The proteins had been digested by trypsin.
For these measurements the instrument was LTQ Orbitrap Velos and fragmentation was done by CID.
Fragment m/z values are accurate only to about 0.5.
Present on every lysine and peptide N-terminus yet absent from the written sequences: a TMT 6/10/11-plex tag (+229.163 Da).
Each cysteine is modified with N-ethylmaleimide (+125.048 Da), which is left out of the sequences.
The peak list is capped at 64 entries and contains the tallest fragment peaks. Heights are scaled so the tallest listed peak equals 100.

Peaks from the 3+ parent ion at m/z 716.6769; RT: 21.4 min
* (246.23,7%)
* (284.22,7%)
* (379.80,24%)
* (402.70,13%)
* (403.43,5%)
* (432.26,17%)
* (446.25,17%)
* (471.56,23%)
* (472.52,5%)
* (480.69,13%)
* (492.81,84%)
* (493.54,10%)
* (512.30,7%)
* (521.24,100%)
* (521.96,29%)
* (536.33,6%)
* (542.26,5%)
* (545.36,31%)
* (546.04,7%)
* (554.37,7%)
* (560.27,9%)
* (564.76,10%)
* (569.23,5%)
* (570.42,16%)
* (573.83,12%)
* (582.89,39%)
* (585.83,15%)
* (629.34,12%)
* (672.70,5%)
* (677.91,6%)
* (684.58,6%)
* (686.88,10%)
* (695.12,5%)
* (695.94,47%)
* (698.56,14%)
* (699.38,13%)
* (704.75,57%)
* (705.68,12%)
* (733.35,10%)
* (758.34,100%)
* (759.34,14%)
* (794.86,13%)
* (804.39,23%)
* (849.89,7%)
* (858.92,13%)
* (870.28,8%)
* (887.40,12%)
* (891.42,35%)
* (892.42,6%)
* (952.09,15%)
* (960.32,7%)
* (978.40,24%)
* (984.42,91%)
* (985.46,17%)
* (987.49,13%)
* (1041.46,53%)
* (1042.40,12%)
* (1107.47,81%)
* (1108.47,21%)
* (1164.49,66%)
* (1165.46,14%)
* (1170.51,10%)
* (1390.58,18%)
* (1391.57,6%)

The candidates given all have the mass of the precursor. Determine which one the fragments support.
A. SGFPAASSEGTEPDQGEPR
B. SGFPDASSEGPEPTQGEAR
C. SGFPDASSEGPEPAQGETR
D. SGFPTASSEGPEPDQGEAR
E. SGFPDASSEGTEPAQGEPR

Option B. Ion types: b and y; matched: 4 for A, 21 for B, 18 for C, 5 for D and 15 for E.

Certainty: 0.99
Peak annotations:
mz,ion
246.23,y2
379.80,y7++
402.70,b6++
432.26,y4
446.25,b7++
492.81,y9++
512.30,y10-H2O++
521.24,b3 or y10++
542.26,y5-H2O
545.36,b9-H2O++
554.37,b9++
560.27,y5
573.83,b10-H2O++
582.89,b10++
585.83,y11++
629.34,y12++
672.70,y13++
686.88,b12-H2O++
695.94,b12++
733.35,b5
758.34,y7
759.34,y7 isotope
794.86,b14++
804.39,b6
849.89,b15-H2O++
858.92,b15++
870.28,y8-NH3
887.40,y8
891.42,b7
892.42,b7 isotope
952.09,b17++
960.32,b8-H2O
978.40,b8
984.42,y9
985.46,y9 isotope
987.49,b18++
1041.46,y10
1042.40,y10 isotope
1107.47,b9
1108.47,b9 isotope
1164.49,b10
1165.46,b10 isotope
1170.51,y11
1390.58,b12
1391.57,b12 isotope